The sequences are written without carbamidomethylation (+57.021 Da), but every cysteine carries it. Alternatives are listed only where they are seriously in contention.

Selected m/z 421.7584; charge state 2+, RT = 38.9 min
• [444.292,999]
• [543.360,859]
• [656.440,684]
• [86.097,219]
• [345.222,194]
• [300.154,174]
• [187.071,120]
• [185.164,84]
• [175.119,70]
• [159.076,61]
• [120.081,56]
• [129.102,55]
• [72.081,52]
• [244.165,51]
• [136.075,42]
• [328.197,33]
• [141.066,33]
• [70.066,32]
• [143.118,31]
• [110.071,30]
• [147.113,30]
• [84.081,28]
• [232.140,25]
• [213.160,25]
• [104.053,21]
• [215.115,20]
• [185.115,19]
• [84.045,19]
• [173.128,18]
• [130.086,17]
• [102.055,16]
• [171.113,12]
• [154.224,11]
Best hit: GELVVLGR
Certainty: confident
Mods: none
Mass error: +0.1 ppm
Bonds covered: 6 of 7
Measured neutral mass: 841.502 Da
Residues the ladder does not order: G1-E2
Annotated peaks: 175.119 -> y1, 232.140 -> y2, 345.222 -> y3, 444.292 -> y4, 543.360 -> y5, 656.440 -> y6, 187.071 -> b2, 300.154 -> b3, 215.115 -> y2-NH3, 328.197 -> y3-NH3, 159.076 -> a2, 143.118 -> internal LG-CO, 171.113 -> internal LG, 185.164 -> internal LV-CO, 213.160 -> internal LV, 72.081 -> immonium V, 84.045 -> immonium E-H2O, 86.097 -> immonium L/I, 102.055 -> immonium E

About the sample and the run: Proteins were cut into peptides with trypsin. Acquired on Q Exactive.